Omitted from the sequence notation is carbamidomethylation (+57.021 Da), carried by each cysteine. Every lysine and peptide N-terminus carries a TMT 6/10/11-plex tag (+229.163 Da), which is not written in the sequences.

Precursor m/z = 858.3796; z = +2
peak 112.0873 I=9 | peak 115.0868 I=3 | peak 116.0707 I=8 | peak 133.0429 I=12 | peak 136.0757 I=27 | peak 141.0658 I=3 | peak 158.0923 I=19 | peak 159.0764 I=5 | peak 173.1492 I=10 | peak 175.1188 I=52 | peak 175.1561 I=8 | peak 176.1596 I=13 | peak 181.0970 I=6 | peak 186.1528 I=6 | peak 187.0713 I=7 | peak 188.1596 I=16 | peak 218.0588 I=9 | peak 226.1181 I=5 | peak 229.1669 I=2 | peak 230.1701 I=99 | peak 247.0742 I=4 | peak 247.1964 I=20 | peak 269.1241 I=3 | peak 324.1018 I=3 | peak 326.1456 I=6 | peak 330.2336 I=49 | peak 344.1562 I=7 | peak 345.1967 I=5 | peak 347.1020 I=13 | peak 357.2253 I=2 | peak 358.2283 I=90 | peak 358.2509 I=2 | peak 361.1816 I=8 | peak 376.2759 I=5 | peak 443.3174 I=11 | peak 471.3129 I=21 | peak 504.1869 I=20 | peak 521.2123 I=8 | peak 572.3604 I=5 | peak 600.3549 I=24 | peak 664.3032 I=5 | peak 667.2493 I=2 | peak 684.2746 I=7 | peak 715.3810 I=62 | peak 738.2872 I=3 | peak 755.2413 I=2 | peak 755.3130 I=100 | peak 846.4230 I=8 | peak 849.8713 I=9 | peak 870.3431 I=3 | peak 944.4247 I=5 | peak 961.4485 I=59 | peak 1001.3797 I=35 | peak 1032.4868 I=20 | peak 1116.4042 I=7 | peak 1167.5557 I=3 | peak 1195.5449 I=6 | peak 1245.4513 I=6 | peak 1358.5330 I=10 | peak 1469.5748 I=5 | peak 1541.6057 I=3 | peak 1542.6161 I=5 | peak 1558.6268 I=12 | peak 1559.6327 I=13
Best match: QLEDMN(deam)AYCGER [99%]
Mods: deamidation on N6; Chemical formula: C67[13C]4H111N18[15N]O26S2; Precursor error: -2.7 ppm; Matched intensity: 83%; Cleavages seen: 10 of 11; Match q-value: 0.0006; Source protein: Myosin-binding protein C, slow-type (Mybpc1, A0A571BEN1); Protein's organism: Mus musculus; Neutral mass: 1714.745 Da
Peak identities: imm R-17 at 112.0873 | imm C(cam) at 133.0429 | imm Y at 136.0757 | y1-17 at 158.0923 | int(N(deam)A-28) at 159.0764 | y1 at 175.1188 | int(N(deam)A) at 187.0713 | int(CG) at 218.0588 | tag ion at 230.1701 | int(DM) at 247.0742 | int(YC) at 324.1018 | a1 at 330.2336 | y3-17 at 344.1562 | int(CGE) at 347.1020 | b1 at 358.2283 | y3 at 361.1816 | a2 at 443.3174 | b2 at 471.3129 | y4-17 at 504.1869 | y4 at 521.2123 | a3 at 572.3604 | b3 at 600.3549 | y5-17 at 667.2493 | y5 at 684.2746 | b4 at 715.3810 | y6-17 at 738.2872 | y6 at 755.3130 | b5 at 846.4230 | p-17^2+ at 849.8713 | y7 at 870.3431 | b6-17 at 944.4247 | b6 at 961.4485 | y8 at 1001.3797 | b7 at 1032.4868 | y9 at 1116.4042 | a8 at 1167.5557 | b8 at 1195.5449 | y10 at 1245.4513 | y11 at 1358.5330

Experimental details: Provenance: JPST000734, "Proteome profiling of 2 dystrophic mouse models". This one is from Mus musculus. The proteins underwent trypsin digestion. Acquired on Q Exactive with HCD.